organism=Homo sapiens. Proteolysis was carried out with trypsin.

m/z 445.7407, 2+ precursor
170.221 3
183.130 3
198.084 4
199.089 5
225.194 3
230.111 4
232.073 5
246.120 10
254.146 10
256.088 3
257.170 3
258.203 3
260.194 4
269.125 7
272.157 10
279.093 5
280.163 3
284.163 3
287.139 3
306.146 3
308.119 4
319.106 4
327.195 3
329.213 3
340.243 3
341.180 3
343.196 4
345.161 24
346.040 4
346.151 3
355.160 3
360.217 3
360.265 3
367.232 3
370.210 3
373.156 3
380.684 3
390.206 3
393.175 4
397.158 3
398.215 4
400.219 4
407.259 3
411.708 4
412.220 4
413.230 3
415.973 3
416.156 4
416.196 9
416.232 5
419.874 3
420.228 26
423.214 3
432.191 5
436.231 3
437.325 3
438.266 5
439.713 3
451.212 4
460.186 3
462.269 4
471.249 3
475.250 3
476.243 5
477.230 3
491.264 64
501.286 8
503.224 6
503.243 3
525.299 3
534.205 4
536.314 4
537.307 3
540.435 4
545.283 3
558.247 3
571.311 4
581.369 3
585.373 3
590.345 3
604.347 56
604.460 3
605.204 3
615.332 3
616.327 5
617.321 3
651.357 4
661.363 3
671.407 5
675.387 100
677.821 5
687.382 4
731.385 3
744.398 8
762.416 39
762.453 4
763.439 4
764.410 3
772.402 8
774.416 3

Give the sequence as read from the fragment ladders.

At charge 2+, a precursor m/z of 445.7407 gives a neutral mass of 889.467 Da.

Series: y; read from: C-terminus; start: water plus a proton (19.018):
y2 260.194: +241.176 = possibly K + L/I
y3 420.228: +160.034 = C(+57.02)
y4 491.264: +71.036 = A
y5 604.347: +113.083 = L/I
y6 675.387: +71.040 = A
y7 762.416: +87.029 = S
Beyond the last y ion, up to the whole peptide (MH+): 128.06 = A with the terminal +57.02

Start at 1.007 (a proton) and follow the b series from the N-terminus:
b? 287.139: +286.132 = residues left unassigned
b? 400.219: +113.080 = L/I
b? 471.249: +71.030 = A
Remaining mass between the last b ion and MH+ - H2O: 401.21 = residues left unassigned

These steps get as far as (+57.02)-ASALAC(+57.02)[gap 241.176], leaving the gaps open. L stands for leucine or isoleucine, which have the same mass.

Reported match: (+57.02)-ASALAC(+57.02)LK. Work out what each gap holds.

- LK: calculated 241.179, observed 241.176
Whole peptide: calculated 889.469 Da, measured 889.467.

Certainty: 0.85
Assignments:
260.19 y2
420.23 y3
491.26 y4
604.35 y5
675.39 y6
762.42 y7
287.14 b3
400.22 b4
471.25 b5
744.40 y7-H2O
198.08 b2-H2O
269.13 b3-H2O
232.07 int(AC(+57.02))
343.20 int(SALA)
345.16 int(LAC(+57.02))
416.20 int(ALAC(+57.02))